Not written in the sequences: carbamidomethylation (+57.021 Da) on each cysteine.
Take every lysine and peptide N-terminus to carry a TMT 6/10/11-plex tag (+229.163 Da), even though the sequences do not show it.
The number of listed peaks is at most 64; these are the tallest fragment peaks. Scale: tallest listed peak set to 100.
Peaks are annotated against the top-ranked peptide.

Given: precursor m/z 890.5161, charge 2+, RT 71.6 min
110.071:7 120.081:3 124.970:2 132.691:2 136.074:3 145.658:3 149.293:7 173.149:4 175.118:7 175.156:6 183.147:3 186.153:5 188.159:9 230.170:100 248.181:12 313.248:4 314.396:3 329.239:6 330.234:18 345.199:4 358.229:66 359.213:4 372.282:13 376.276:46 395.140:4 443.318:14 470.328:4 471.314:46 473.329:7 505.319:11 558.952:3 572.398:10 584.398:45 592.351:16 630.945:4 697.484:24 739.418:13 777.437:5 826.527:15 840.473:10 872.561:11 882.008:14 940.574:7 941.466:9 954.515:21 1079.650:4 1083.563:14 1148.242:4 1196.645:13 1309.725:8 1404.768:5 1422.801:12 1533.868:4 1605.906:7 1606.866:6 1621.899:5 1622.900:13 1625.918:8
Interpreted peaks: y1 +K at 376.276 | y2 +E at 505.319 | y3 +S at 592.351 | y4 +F at 739.418 | y5 +T at 840.473 | y6 +N at 954.515 | y7 +E at 1083.563 | y8 +L at 1196.645 | y9 +L at 1309.725 | y10 +I at 1422.801 | b1 +Q at 358.229 | b2 +I at 471.314 | b3 +L at 584.398 | b4 +L at 697.484 | b5 +E at 826.527 | b6 +N at 940.574 | b10 at 1404.768 | a1 at 330.234 | a2 at 443.318 | prec-NH3²⁺ at 882.008 | imm F at 120.081 | intact tag at 230.170
Plausible peptides:
* QILLENTFSEK: 99%
Modifications: only the fixed ones
Elemental formula: C75[13C]8H136N16[15N]2O24
Calculated mass: 1779.0184 Da
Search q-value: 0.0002
Measured neutral mass: 1779.018 Da
Residues whose order the peaks leave open: none

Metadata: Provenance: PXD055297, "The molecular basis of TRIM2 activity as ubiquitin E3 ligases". Species in the dataset: Homo sapiens and Mus musculus. The sample: method: TMT isobaric labelling, high pH reversed-phase fractionation, nanoLC-MS/MS DDA; fraction: fraction 3. Enzymatic digestion was performed using trypsin. Fragmentation was done with HCD.